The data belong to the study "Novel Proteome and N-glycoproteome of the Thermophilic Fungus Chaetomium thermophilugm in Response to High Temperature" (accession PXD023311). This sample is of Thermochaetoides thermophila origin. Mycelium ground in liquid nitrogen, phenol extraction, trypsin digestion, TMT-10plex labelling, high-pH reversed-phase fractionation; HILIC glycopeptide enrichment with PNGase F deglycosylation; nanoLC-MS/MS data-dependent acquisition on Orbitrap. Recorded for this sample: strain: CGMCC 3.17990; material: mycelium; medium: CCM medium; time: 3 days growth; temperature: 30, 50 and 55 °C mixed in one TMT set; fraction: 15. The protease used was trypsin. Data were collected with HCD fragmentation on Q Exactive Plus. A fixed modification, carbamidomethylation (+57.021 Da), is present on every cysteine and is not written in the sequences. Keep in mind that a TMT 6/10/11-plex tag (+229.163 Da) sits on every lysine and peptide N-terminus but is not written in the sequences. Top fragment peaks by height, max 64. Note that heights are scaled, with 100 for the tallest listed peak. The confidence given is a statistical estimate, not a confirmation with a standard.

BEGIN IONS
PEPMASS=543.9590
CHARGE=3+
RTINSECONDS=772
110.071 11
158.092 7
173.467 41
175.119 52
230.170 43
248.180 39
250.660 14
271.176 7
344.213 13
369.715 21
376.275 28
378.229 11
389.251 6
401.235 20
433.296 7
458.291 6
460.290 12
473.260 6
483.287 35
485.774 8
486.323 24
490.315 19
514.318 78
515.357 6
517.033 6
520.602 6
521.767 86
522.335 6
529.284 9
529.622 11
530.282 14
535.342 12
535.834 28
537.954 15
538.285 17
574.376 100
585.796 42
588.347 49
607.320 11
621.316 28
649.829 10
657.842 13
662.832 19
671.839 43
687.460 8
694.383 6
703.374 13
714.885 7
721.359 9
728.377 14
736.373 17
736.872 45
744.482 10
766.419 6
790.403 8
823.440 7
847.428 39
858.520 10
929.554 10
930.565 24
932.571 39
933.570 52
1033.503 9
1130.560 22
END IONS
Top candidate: NRPWGSDQATLR (prob. 0.99)
Calculated monoisotopic mass: 1628.8586 Da
Precursor mass error: -2.1 ppm
From protein: Zn(2)-C6 fungal-type domain-containing protein (CTHT_0055390, G0SC00)
Residues: 360-371
Protein's organism: Chaetomium thermophilum
Precursor neutral mass: 1628.855 Da
Stretches of unproven order: none
Marked peaks:
* 158.092 = y1-NH3
* 175.119 = y1
* 230.170 = intact tag
* 250.660 = b2++
* 271.176 = y2-NH3
* 344.213 = b1
* 389.251 = y3
* 460.290 = y4
* 483.287 = b2-NH3
* 521.767 = b7++
* 537.954 = parent-H2O+++
* 538.285 = parent-NH3+++
* 585.796 = b8++
* 588.347 = y5
* 621.316 = b9++
* 662.832 = b10-H2O++
* 671.839 = b10++
* 703.374 = y6
* 728.377 = b11++
* 766.419 = b4-NH3
* 790.403 = y7
* 823.440 = b5-NH3
* 847.428 = y8
* 1033.503 = y9
* 1130.560 = y10